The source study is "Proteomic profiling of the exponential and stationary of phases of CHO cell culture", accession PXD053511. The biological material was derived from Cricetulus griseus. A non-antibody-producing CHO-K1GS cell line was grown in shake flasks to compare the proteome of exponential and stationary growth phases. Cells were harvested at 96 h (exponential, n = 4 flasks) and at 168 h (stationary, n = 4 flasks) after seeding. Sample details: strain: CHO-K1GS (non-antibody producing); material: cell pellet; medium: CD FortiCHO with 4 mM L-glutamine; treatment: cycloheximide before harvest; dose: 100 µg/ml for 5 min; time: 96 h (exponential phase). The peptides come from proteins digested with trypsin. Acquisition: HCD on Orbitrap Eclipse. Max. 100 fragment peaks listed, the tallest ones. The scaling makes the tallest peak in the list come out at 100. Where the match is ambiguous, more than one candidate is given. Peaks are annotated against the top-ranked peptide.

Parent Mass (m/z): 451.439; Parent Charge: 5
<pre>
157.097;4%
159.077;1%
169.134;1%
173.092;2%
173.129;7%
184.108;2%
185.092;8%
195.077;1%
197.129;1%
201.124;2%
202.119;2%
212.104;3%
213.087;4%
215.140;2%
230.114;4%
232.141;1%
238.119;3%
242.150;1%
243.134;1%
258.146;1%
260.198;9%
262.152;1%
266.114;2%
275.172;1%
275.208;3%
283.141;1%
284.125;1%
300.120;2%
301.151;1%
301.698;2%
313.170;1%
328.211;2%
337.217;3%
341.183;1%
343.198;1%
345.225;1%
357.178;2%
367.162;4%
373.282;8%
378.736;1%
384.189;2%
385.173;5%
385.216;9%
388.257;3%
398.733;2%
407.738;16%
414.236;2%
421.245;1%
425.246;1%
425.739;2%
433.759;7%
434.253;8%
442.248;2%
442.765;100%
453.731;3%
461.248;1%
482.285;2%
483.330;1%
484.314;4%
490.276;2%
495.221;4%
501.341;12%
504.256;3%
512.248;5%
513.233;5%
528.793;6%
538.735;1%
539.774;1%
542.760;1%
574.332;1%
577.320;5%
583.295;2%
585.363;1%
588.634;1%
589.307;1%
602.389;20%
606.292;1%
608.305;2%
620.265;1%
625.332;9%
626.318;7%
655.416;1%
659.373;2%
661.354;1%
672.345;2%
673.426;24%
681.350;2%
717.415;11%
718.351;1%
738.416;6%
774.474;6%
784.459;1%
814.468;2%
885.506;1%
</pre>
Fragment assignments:
275.208 → y2 +KK
453.731 → y8(2+)
504.256 → y9(2+) +T
539.774 → y10(2+) +A
583.295 → y11(2+) +S
681.350 → y13(2+) +PV
201.124 → b2 +SL
672.345 → y13-18(2+)
341.183 → b4-18
173.129 → a2
ID: SLTGIEYKPVSATGSEDKDKK [0.90]
PTMs: none; Chemical formula: C97H161N25O36; Explained intensity: 6%; Cleavages seen: 7 of 20; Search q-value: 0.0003; Residues the ladder does not order: S1-L2, T3-K8, P9-V10, G14-D19
Likely interfering peptide: SPDTILQK (2+, m/z 451.25): b2 185.092, y2 275.172, b3 300.120, y3 388.257, y4 501.341, y5 602.389, y6 717.415, y7 814.468